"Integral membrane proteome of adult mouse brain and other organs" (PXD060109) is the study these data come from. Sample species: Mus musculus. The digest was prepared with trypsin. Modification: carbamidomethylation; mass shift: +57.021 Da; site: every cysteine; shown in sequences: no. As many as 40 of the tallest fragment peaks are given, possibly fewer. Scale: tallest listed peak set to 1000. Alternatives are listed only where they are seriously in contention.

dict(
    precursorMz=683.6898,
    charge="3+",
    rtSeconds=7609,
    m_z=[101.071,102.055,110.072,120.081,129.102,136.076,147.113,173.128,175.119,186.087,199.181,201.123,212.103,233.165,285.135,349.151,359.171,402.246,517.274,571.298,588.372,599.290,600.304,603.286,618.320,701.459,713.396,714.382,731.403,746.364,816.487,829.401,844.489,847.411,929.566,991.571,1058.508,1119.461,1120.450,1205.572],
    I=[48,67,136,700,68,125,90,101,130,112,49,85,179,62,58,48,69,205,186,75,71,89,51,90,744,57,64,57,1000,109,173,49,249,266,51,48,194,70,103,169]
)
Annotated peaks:
  175.119 y1+
  402.246 y3+
  517.274 y4+
  618.320 y5+
  731.403 y6+
  844.489 y7+
  186.087 b2+
  349.151 b3+
  599.290 b5+
  746.364 b6+
  847.411 b7+
  1058.508 b9+
  1205.572 b10+
  603.286 b10++
  713.396 y6-H2O+
  714.382 y6-NH3+
  829.401 b7-H2O+
  571.298 a5+
  212.103 internal PN
  285.135 internal HF
  359.171 internal PNF
  101.071 imm. Q
  110.072 imm. H
  120.081 imm. F
  136.076 imm. Y
Best match: GQYIHFTPNFLLTDNLR
Est. probability: 99%
Formula: C95H141N25O26 | Calculated mass: 2048.0480 Da | Explained intensity: 82% | Bond coverage: 12 of 16 | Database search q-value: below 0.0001 | Neutral mass: 2048.048 Da